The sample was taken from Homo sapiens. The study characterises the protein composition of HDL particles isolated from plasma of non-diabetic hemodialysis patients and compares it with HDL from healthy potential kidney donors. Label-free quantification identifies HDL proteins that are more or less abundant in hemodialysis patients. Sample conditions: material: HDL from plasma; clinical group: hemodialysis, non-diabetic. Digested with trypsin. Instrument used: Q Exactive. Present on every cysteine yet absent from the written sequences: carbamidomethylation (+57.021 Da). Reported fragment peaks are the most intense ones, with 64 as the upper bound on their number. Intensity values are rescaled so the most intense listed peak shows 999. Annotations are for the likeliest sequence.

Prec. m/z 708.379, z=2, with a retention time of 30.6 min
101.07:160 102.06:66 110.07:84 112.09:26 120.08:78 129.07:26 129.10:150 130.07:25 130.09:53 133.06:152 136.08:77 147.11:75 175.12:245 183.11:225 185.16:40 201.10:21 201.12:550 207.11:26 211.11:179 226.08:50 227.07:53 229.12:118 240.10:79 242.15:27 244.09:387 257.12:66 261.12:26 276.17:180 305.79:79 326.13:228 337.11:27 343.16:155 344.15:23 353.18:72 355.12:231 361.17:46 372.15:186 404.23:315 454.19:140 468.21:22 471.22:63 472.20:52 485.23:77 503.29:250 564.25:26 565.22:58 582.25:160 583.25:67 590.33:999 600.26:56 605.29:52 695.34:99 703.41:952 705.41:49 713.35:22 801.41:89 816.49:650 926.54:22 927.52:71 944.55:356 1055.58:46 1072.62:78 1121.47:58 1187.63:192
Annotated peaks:
175.12  y1
276.17  y2
404.23  y3
503.29  y4
590.33  y5
703.41  y6
816.49  y7
944.55  y8
1072.62  y9
1187.63  y10
229.12  b2
472.20  b4
600.26  b5
713.35  b6
926.54  y8-H2O
927.52  y8-NH3
1055.58  y9-NH3
211.11  b2-H2O
326.13  b3-H2O
454.19  b4-H2O
582.25  b5-H2O
695.34  b6-H2O
102.06  a1
201.12  a2
242.15  internal-QL
244.09  internal-DQ
257.12  internal-QQ
343.16  internal-VDQ
372.15  internal-DQQ
471.22  internal-VDQQ
485.23  internal-DQQL
101.07  imm(Q)
112.09  imm(R-NH3)
Shortlist:
1. EVDQQLLSVQTR 99%
PTMs: none
Share of listed intensity explained: 77%
Backbone bonds with an ion: 10 of 11
From protein: Tubulin beta-1 chain (TUBB1, Q9H4B7)
Neutral mass: 1414.743 Da